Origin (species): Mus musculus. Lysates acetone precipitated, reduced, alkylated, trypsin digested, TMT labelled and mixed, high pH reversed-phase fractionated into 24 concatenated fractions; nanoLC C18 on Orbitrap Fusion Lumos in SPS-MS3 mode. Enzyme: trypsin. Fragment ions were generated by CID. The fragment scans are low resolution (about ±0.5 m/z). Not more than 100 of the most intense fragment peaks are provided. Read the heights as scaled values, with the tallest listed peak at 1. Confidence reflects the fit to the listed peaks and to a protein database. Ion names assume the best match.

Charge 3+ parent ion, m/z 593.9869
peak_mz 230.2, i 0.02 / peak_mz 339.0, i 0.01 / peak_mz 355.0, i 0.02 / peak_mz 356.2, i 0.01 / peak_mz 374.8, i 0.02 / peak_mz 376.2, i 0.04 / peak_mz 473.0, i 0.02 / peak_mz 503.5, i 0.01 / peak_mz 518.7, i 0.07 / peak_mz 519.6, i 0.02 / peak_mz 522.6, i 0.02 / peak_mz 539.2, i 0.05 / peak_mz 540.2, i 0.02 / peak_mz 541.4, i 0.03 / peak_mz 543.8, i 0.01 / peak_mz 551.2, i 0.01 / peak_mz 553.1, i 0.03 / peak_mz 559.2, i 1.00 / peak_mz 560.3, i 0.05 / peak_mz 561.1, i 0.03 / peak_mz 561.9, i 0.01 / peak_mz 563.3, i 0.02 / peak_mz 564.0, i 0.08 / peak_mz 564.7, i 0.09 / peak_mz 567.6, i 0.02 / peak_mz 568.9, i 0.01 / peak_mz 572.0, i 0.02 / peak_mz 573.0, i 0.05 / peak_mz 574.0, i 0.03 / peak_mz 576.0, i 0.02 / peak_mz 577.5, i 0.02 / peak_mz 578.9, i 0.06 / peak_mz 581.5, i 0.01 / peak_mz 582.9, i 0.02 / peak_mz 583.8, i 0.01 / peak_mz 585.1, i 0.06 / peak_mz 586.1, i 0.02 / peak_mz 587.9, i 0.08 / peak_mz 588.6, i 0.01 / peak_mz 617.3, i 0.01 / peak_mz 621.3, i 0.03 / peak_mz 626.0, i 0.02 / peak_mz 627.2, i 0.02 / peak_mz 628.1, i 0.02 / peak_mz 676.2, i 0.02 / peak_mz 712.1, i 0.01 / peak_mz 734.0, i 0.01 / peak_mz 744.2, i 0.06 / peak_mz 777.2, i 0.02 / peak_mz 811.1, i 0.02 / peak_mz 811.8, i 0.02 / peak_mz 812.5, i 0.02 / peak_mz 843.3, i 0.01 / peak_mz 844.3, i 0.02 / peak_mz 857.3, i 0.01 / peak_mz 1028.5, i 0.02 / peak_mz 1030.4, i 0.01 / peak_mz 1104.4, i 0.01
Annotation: 376.2 is y1 +K(tmt) | 539.2 is y2 +Y | 676.2 is y3 +H | 518.7 is y6^2 +ISC(cam) | 744.2 is b5 | 621.3 is b9^2 | 540.2 is y2 13C
Best match: (tmt)-VVNSDISC(cam)HYK(tmt)
Confidence: 0.90
Competing matches: nothing close
Calculated monoisotopic mass: 1778.9391 Da; Precursor mass error: -0.1 ppm; Stretches of unproven order: V1-D5, I6-C8